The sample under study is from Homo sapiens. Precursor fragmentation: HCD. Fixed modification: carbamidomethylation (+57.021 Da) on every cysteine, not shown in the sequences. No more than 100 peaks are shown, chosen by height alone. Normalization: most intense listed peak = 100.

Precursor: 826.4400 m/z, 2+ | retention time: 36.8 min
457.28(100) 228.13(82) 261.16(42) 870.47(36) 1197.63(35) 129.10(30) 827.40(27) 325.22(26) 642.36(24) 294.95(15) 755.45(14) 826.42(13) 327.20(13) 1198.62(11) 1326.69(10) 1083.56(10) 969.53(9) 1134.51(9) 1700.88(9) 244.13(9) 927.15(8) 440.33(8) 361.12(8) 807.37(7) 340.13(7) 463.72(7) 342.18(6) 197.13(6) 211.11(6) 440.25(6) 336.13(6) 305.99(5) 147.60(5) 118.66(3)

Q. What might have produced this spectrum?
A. INVQNNVDLGQPVKN
Estimated probability: 99%

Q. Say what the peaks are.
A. 261.16 y2 +KN, 457.28 y4 +PV, 642.36 y6 +GQ, 755.45 y7 +L, 870.47 y8 +D, 969.53 y9 +V, 1083.56 y10 +N, 1197.63 y11 +N, 228.13 b2 +IN, 327.20 b3 +V, 244.13 y2-NH3, 440.25 y4-NH3, 211.11 b2-NH3, 197.13 PV internal, 325.22 PVK internal, 342.18 NVQ internal, 1198.62 y11 isotope

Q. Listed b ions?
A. b2 and b3.

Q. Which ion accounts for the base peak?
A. What appears at m/z 457.28 is y4, namely the last 4 residues (PVKN), charge 1+.